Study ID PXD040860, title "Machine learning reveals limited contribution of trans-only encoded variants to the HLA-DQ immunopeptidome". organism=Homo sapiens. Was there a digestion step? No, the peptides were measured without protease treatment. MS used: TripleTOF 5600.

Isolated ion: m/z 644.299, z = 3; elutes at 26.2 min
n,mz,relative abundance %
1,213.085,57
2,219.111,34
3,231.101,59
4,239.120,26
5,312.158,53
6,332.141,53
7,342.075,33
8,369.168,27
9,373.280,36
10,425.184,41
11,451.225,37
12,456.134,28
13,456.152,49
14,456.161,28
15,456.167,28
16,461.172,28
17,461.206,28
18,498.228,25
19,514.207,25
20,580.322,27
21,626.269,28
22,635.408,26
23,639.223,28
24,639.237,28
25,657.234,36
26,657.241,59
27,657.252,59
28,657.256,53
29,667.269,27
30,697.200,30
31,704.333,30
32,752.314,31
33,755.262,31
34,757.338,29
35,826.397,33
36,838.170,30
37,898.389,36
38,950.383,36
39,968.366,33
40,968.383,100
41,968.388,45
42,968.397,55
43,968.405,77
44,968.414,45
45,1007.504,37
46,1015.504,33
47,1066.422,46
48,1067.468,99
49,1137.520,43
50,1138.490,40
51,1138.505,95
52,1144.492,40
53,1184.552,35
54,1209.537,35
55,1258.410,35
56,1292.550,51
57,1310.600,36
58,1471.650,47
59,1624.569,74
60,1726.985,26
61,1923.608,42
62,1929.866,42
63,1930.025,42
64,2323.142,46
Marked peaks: 213.09 (b2+), 312.16 (b3+), 968.38 (b9+), 1067.47 (b10+), 1138.49 (b11+), 1209.54 (b12+), 1310.60 (b13+), 231.10 (y2-H2O+), 332.14 (y3-H2O+), 704.33 (y7-H2O+), 950.38 (b9-H2O+), 1292.55 (b13-H2O+), 657.24 (internal PEEGED)
Candidates:
* DPVPEEGEDVAATISATET | 0.90
Taxon: Homo sapiens
Neutral mass: 1929.875 Da
Residues the ladder does not order: D1-P2, P4-D9, I14-T19